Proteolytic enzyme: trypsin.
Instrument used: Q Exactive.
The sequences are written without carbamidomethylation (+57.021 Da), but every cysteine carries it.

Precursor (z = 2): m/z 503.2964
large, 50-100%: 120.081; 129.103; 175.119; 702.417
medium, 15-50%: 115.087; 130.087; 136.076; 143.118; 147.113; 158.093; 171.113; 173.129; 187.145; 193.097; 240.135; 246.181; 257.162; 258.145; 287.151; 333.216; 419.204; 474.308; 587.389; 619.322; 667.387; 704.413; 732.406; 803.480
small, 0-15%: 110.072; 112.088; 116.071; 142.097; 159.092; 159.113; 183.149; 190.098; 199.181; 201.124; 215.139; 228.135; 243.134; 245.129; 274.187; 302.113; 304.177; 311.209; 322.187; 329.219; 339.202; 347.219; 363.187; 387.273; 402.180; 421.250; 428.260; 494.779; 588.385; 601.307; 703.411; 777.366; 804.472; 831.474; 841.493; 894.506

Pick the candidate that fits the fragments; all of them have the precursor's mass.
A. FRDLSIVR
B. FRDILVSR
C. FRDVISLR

Best fit: A
Matches (b and y ions) = 11 for A, 7 for B and 6 for C.

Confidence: 99%
Peaks accounted for: 175.12 y1 | 120.08 imm. F | 702.42 y6 | 732.41 b6 | 587.39 y5 | 704.41 a6 | 287.15 b2-NH3 | 619.32 b5 | 803.48 a7 | 158.09 y1-NH3 | 419.20 b3 | 173.13 LS-CO internal | 474.31 y4 | 257.16 y2-NH3 | 402.18 b3-NH3 | 831.47 b7 | 421.25 y7-NH3++ | 841.49 y7-NH3 | 304.18 b2 | 112.09 imm. R-NH3 | 201.12 LS internal | 387.27 y3 | 601.31 b5-H2O | 494.78 precursor-NH3++ | 274.19 y2